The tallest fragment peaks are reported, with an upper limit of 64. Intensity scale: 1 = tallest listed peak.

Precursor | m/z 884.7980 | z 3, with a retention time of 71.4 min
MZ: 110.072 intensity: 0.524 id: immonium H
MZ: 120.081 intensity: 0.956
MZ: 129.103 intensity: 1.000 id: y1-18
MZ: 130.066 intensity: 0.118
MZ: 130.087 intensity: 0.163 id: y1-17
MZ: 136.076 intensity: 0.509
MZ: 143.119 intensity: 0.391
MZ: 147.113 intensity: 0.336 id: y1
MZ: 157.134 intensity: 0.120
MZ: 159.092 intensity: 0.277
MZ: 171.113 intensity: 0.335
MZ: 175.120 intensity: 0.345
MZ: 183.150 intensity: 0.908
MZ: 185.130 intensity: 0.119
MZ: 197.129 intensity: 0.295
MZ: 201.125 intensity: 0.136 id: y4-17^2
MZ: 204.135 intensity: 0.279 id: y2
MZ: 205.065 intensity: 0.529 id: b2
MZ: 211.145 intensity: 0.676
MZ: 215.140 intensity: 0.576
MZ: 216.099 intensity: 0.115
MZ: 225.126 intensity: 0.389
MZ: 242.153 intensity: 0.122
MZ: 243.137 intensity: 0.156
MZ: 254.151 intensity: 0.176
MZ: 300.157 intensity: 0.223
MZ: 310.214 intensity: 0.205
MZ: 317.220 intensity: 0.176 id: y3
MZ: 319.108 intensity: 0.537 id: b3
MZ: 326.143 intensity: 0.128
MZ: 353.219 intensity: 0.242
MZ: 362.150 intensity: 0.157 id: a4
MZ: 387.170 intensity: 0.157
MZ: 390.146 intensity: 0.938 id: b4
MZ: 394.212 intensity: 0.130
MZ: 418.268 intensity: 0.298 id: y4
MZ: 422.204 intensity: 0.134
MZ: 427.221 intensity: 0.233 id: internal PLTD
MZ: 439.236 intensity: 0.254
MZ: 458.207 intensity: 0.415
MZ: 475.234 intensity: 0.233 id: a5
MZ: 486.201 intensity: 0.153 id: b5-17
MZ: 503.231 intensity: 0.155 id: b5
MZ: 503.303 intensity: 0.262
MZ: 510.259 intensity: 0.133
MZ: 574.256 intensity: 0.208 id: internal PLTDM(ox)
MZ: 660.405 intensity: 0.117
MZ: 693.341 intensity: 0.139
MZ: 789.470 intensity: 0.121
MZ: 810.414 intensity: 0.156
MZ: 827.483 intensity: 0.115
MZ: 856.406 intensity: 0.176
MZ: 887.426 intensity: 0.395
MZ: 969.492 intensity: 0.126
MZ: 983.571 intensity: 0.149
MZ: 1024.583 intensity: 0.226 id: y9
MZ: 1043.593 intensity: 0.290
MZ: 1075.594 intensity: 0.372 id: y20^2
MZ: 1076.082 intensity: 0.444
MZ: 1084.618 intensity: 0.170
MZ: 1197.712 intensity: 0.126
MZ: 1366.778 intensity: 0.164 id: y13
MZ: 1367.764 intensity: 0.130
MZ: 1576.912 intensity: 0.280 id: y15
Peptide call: M(ox)GNALPLTDM(ox)PLGTAIHNIEITLGK
Probability: 0.99
Close rivals: none in contention
Mods: oxidation on M1 and oxidation on M10
Backbone bonds with an ion: 11 of 24
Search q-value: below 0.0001
Observed mass: 2651.372 Da

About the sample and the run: Peptides were generated by digestion with trypsin. The experiment used HCD for fragmentation.